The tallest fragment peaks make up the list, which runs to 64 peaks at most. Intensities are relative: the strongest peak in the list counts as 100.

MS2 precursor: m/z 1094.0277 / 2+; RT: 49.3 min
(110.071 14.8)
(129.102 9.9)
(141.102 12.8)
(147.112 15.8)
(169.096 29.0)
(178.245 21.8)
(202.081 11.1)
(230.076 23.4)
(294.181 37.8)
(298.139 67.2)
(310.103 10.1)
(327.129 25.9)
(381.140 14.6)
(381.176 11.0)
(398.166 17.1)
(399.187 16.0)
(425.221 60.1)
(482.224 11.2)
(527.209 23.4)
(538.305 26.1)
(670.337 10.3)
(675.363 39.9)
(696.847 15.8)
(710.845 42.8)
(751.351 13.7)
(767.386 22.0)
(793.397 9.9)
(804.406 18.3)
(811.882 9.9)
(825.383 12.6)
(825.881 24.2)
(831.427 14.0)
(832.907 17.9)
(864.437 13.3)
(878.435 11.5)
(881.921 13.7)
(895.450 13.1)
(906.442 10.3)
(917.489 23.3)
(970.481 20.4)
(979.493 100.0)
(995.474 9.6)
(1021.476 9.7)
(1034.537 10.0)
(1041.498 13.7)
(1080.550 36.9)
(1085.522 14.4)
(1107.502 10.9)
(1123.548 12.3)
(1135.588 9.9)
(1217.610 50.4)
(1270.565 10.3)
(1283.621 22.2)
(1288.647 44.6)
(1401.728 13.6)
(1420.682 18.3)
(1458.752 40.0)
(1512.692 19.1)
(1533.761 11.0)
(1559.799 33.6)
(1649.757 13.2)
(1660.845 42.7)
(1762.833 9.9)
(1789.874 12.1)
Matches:
#1 NDPAETTGLAHYLEHIMFK | confident
Modifications: none
Chemical formula: C98H147N25O30S
Calculated mass: 2186.0466 Da
Precursor mass error: -2.6 ppm
Intensity explained: 75%
Cleavages seen: 17 of 18
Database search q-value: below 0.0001
Fragment assignments:
y1: 147.112
y2: 294.181
y3: 425.221
y4: 538.305
y5: 675.363
y6: 804.406
y7: 917.489
y8: 1080.550
y9: 1217.610
y10: 1288.647
y11: 1401.728
y12: 1458.752
y13: 1559.799
y14: 1660.845
y15: 1789.874
y15++: 895.450
y17++: 979.493
b2: 230.076
b3: 327.129
b4: 398.166
b5: 527.209
b11: 1107.502
b12: 1270.565
b14: 1512.692
b15: 1649.757
b15++: 825.383
b16: 1762.833
b16++: 881.921
y1-H2O: 129.102
y17-H2O++: 970.481
b3-NH3: 310.103
b4-NH3: 381.140
a2: 202.081
p-NH3++: 1085.522
internal PA-CO: 141.102
internal PA: 169.096
internal PAE: 298.139
internal PAET: 399.187
imm(H): 110.071
b15++ isotope: 825.881

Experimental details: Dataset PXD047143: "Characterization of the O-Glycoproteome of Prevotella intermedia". Biological source: Prevotella intermedia ATCC 25611 = DSM 20706. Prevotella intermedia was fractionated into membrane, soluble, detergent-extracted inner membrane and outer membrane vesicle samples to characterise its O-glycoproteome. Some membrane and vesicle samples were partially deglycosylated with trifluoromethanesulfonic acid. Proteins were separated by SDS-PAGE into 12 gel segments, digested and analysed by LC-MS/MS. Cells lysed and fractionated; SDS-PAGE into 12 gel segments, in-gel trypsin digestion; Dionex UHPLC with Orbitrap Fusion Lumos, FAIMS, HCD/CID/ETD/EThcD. Conditions of this sample: strain: ATCC 25611. Enzymatic digestion was performed using trypsin. MS instrument: Orbitrap Fusion Lumos.